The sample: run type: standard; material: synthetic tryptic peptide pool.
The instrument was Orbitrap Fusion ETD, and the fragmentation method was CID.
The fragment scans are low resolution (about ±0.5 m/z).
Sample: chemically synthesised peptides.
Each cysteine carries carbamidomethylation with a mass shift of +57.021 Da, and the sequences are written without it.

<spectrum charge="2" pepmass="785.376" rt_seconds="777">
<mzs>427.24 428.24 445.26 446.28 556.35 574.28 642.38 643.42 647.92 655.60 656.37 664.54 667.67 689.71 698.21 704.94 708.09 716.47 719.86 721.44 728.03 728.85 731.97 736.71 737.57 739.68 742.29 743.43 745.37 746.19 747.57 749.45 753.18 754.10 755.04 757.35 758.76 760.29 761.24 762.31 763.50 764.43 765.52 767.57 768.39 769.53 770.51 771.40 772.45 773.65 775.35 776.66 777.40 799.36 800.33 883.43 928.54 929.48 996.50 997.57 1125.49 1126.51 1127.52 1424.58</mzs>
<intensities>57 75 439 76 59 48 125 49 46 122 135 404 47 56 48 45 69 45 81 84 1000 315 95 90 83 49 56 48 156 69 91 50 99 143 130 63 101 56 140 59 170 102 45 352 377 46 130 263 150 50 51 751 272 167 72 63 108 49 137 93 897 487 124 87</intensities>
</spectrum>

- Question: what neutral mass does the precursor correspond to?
  In daltons, 1568.737, from (m/z − 1.00728) × 2.

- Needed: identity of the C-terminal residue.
  K, that is, lysine.

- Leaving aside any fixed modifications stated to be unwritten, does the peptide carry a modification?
  Nope.

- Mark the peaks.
  427.24: y4-H2O
428.24: y4-NH3
445.26: y4
446.28: y4+i
556.35: y5-H2O
574.28: y5
642.38: b5
643.42: b5+i
655.60: b11(2+) or y11-H2O(2+)
664.54: y11(2+)
719.86: y12-H2O(2+)
771.40: b6
772.45: b6+i
776.66: precursor-H2O(2+)
799.36: y7
800.33: y7+i
928.54: y8
929.48: y8+i
996.50: b8
997.57: b8+i
1125.49: b9
1126.51: b9+i

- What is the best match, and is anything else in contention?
  #1 LEQRDEPQEPSNK (very high, 99%)